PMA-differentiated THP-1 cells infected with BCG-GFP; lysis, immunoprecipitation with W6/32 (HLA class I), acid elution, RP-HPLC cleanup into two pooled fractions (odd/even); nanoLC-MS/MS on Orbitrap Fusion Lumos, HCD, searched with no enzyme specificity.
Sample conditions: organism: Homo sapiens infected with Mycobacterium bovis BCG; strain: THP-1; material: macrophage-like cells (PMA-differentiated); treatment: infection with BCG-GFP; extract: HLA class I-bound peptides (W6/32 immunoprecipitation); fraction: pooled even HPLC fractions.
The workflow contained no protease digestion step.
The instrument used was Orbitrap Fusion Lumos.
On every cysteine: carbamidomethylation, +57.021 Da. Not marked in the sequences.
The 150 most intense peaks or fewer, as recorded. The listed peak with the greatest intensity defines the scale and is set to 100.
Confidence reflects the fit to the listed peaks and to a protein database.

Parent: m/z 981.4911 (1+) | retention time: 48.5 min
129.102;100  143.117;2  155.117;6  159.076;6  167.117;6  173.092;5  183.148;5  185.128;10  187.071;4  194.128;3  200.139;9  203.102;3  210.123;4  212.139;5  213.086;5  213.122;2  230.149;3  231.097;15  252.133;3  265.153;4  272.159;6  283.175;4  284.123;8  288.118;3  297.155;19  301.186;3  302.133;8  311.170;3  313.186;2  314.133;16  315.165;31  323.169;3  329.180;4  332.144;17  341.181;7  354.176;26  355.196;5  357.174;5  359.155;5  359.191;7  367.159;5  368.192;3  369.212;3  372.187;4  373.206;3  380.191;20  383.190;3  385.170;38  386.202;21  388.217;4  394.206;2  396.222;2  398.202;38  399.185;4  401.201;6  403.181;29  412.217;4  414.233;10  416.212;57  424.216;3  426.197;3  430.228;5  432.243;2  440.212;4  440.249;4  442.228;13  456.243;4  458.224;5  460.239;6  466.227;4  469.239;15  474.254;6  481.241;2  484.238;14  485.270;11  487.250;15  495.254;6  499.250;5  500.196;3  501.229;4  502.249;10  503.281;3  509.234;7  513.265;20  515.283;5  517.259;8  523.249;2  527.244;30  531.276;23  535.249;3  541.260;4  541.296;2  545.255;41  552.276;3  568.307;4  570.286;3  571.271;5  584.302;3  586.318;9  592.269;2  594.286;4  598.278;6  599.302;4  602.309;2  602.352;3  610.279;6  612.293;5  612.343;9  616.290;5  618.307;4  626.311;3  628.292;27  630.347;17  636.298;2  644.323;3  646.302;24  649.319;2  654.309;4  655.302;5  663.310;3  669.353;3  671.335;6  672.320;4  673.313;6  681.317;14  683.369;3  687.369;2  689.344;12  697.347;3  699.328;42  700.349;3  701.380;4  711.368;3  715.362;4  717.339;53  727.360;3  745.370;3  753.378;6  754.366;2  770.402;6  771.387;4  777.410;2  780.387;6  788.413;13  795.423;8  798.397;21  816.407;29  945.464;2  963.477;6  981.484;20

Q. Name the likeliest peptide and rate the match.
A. DAKTETAVF - confident

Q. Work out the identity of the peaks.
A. [(159.076, "a2+"), (187.071, "b2+"), (265.153, "y2+"), (272.159, "int TAV"), (283.175, "int AKT-H2O"), (284.123, "int ETA-H2O"), (301.186, "int AKT"), (302.133, "int ETA"), (314.133, "int TET-H2O"), (315.165, "b3+"), (332.144, "int TET"), (341.181, "int KTE-H2O"), (359.191, "int KTE"), (388.217, "a4+"), (398.202, "b4-H2O+"), (399.185, "b4-NH3+"), (401.201, "int ETAV"), (403.181, "int TETA"), (416.212, "b4+"), (430.228, "int AKTE"), (460.239, "int KTET"), (517.259, "a5+"), (527.244, "b5-H2O+"), (545.255, "b5+"), (618.307, "a6+"), (628.292, "b6-H2O+"), (646.302, "b6+"), (649.319, "y6-H2O+"), (689.344, "a7+"), (699.328, "b7-H2O+"), (717.339, "b7+"), (777.410, "y7-H2O+"), (788.413, "a8+"), (795.423, "y7+"), (798.397, "b8-H2O+"), (816.407, "b8+"), (963.477, "precursor-H2O+"), (981.484, "precursor+")]

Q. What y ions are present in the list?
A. y2 and y7.

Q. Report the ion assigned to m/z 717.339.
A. m/z: 717.339 | Ion: b7+ | Description: the first 7 residues (DAKTETA), charge 1+

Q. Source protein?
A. Serine/threonine-protein phosphatase 6 regulatory subunit 3 (PPP6R3, Q5H9R7, Homo sapiens), residues 807 to 815.